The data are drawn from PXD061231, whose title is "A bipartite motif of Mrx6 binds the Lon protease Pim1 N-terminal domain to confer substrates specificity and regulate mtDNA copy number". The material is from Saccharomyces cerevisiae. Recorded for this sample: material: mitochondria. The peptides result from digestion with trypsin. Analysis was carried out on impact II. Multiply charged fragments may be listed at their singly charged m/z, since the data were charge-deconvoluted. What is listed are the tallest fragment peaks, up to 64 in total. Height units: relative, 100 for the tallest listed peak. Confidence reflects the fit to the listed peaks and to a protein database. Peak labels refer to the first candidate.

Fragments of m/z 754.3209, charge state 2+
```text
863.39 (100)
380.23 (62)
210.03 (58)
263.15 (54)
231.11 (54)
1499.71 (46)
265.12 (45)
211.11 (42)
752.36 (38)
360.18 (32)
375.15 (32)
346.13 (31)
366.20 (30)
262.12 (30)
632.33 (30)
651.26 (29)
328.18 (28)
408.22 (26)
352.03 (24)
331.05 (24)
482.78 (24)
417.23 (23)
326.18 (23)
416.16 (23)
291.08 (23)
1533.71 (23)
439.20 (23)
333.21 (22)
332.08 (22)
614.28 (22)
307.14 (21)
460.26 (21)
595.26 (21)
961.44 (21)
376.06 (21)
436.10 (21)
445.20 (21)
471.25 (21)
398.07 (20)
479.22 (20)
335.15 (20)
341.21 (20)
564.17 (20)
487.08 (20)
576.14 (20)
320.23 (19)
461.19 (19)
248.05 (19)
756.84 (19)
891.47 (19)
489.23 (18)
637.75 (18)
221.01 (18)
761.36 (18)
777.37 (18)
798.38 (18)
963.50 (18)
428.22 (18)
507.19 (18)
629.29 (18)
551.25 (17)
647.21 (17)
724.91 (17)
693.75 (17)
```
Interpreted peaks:
* 408.22 = y3
* 798.38 = y6
* 961.44 = y7
Suggested sequence: EAWC[Carbamidomethyl]YFQDNFK (prob. 0.90)
PTMs: carbamidomethylation on C4 | Precursor error: +2.3 ppm | Matched intensity: 4% | Cleavages seen: 3 of 10 | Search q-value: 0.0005 | Protein: Membrane-anchored lipid-binding protein LAM1 (LAM1, P38851) | Residues: 773-783 | Neutral mass: 1506.627 Da